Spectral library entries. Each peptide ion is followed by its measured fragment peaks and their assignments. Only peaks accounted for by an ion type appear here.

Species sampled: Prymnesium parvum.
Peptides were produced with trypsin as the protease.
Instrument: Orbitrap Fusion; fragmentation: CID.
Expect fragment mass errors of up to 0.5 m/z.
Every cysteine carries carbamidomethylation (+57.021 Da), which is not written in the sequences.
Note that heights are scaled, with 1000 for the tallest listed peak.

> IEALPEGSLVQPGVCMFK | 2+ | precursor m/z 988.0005
314.21;117[b3] 585.25;165[y4] 684.40;43[y5] 726.37;36[y13++] 774.98;407[y14++]
831.41;41[y15++] 838.44;1000[y7] 839.48;318[y7 isotope] 867.35;83[y16++] 910.58;99[b9]
949.52;137[y8-NH3] 950.35;72[y8-NH3 isotope] 966.47;479[y8] 967.48;148[y8 isotope] 991.51;58[b10-H2O]
1009.46;119[b10] 1065.47;200[y9] 1066.48;61[y9 isotope] 1109.62;43[a11] 1137.65;494[b11]
1138.64;177[b11 isotope] 1178.59;54[y10] 1179.67;47[y10 isotope] 1265.69;95[y11] 1266.64;33[y11 isotope]
1531.80;31[y14-NH3] 1548.78;748[y14]
P(correct): 0.99

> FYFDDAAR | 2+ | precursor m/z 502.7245
175.16;41[y1] 246.05;21[y2] 283.16;582[a2] 311.15;406[b2] 317.22;25[y3]
347.65;21[y6++] 432.28;43[y4] 458.38;38[b3] 493.77;209[parent-H2O++] 547.32;171[y5]
688.32;24[b5] 694.32;1000[y6] 857.34;57[y7]
P(correct): 0.99

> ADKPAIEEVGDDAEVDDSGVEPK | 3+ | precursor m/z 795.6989
244.16;178[y2] 355.13;343[y3-H2O] 373.14;326[y3] 529.38;79[y5] 596.39;223[b6]
616.38;74[y6] 688.29;38[y13++] 716.79;47[y14++] 720.82;203[b14++] 725.30;145[b7]
731.33;184[y7] 761.33;93[b15-H2O++] 770.43;180[b15++] 827.72;98[b16++] 846.36;1000[y8]
847.39;240[y8 isotope] 854.41;49[b8] 885.42;75[b17++] 945.53;687[y9] 946.57;257[y9 isotope]
953.56;88[b9] 997.90;168[b20-H2O++] 1006.93;212[b20++] 1035.93;89[y20++] 1071.64;743[b21++]
1074.46;299[y10] 1145.49;142[y11] 1240.64;60[b12] 1311.64;74[b13] 1432.69;43[y14]
P(correct): 0.99

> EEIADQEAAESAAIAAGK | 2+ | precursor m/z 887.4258
275.21;164[y3] 346.10;459[y4] 459.25;348[y5] 530.41;619[y6] 540.15;198[b5-H2O]
558.29;269[b5] 601.45;201[y7] 686.32;243[b6] 688.38;1000[y8] 689.58;144[y8 isotope]
701.90;287[y15++] 797.39;237[b7-H2O] 815.31;594[b7] 817.28;168[y9] 868.31;209[b8-H2O]
869.36;553[b8-NH3] 878.41;521[parent-H2O++] 940.47;281[b9-NH3] 957.41;432[b9] 959.57;783[y11]
1068.37;156[b10-H2O] 1086.43;468[b10] 1087.54;164[b10 isotope] 1088.60;688[y12] 1089.46;274[y12 isotope]
1216.57;346[y13] 1244.43;146[b12] 1297.57;185[b13-H2O] 1298.60;167[b13-H2O isotope] 1315.60;454[b13]
1331.60;453[y14] 1332.56;178[y14 isotope] 1402.62;272[y15] 1403.78;166[y15 isotope] 1428.61;352[b14]
1429.54;170[b14 isotope] 1499.73;335[b15] 1500.79;213[b15 isotope] 1570.77;285[b16]
P(correct): 0.99

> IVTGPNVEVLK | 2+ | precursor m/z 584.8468
185.16;150[a2] 213.21;232[b2] 314.30;100[b3] 359.28;23[y3] 371.21;34[b4]
399.76;28[y7++] 470.35;20[y4-H2O] 478.76;573[y9++] 488.32;63[y4] 528.34;24[y10++]
575.90;836[parent-H2O++] 681.38;35[b7] 798.49;175[y7] 810.39;20[b8] 855.53;247[y8]
909.44;26[b9] 956.52;1000[y9] 1022.56;49[b10]
P(correct): 0.99